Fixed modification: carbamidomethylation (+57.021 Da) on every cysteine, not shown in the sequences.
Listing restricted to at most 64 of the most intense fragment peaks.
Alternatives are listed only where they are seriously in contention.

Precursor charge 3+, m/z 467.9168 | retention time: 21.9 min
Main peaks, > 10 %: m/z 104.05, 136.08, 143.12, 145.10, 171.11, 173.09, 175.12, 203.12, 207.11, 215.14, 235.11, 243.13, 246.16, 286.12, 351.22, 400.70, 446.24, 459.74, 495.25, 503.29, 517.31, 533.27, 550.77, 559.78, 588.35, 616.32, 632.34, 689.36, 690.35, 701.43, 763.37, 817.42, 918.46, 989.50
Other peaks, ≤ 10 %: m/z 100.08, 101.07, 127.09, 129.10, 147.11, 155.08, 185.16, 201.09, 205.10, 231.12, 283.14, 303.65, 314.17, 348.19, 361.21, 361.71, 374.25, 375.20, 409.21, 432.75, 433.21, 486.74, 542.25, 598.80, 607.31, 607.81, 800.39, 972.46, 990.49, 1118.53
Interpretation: AVIEATQGEERAK (very strong, 99%)
Modified residues: none
Molecular formula: C58H100N18O22
Theoretical neutral mass: 1400.7260 Da
Precursor error: +1.9 ppm
Cleavages seen: 10 of 12
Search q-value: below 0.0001
Measured neutral mass: 1400.729 Da
Residues the ladder does not order: A1-V2, R11-A12
Fragment ions:
- y1+, 147.11
- y3+, 374.25
- y4+, 503.29
- y5+, 632.34
- y6+, 689.36
- y7+, 817.42
- y7++, 409.21
- y8+, 918.46
- y8++, 459.74
- y9+, 989.50
- y9++, 495.25
- y10++, 559.78
- y11++, 616.32
- b2+, 171.11
- y1-H2O+, 129.10
- y7-NH3+, 800.39
- y7-NH3++, 400.70
- y9-NH3++, 486.74
- y10-H2O++, 550.77
- y11-H2O++, 607.31
- a2+, 143.12
- int EA, 201.09
- int IE-CO, 215.14
- int IE, 243.13
- int IEA, 314.17
- immonium Q, 101.07
- y11-H2O++ isotope, 607.81
Further peaks fit a co-eluting peptide: ATMVSAEAR [z=2] - b2+ 173.09, y1+ 175.12, y2+ 246.16, y3+ 375.20, y4+ 446.24, y5+ 533.27, y7+ 763.37

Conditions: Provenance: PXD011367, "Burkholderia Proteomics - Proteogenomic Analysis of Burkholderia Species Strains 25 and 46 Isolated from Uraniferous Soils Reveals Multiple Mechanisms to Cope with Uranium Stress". The sample was prepared from Burkholderia sp. H5.7(2011). Conditions of this sample: strain: SRS-46; genome: SAMN08567954; material: cells; treatment: uranyl nitrate; dose: 1000 µM uranium; time: 1 day; medium: 4 M medium with 0.04% yeast extract. Protease used: trypsin. Acquisition instrument: Q Exactive.